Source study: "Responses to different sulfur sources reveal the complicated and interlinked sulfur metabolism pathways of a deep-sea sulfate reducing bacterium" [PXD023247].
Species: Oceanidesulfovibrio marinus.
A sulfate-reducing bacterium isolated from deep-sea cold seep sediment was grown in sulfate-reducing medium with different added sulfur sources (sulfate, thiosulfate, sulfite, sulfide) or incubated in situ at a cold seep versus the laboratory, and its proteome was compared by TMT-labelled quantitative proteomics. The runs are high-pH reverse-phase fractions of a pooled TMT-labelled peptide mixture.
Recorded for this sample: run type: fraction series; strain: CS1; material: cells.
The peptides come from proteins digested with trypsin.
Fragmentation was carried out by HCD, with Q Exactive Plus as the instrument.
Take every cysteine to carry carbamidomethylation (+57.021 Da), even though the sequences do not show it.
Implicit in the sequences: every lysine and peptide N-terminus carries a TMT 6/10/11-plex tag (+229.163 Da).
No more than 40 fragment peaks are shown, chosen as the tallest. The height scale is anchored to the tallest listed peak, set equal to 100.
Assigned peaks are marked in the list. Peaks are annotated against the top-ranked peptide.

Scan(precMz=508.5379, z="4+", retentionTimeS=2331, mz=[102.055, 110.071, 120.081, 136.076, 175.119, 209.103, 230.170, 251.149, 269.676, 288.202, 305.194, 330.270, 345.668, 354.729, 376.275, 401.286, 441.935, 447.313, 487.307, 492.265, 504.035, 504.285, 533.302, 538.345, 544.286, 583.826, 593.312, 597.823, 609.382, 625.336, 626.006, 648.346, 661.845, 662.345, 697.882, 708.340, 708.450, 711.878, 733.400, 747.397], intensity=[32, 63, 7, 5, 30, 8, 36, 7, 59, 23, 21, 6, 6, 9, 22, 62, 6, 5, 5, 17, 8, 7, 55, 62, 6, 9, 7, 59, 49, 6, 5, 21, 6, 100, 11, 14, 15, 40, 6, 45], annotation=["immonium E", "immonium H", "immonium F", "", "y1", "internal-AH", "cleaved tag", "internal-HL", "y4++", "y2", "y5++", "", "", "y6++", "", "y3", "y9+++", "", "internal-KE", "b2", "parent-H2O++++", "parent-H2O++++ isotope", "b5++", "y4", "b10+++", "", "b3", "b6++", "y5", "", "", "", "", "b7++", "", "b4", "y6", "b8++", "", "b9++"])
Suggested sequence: FDTDKEEVAHLLR [almost certain, 99%]
PTMs: only the fixed ones; Molecular formula: C85[13C]8H149N21[15N]2O27; Mass error: +1.1 ppm; Share of listed intensity explained: 89%; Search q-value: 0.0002; Protein: Magnesium transporter MgtE (mgtE, A0ABX6NEP2); Species: Oceanidesulfovibrio marinus; Order not shown by the fragments: F1-D2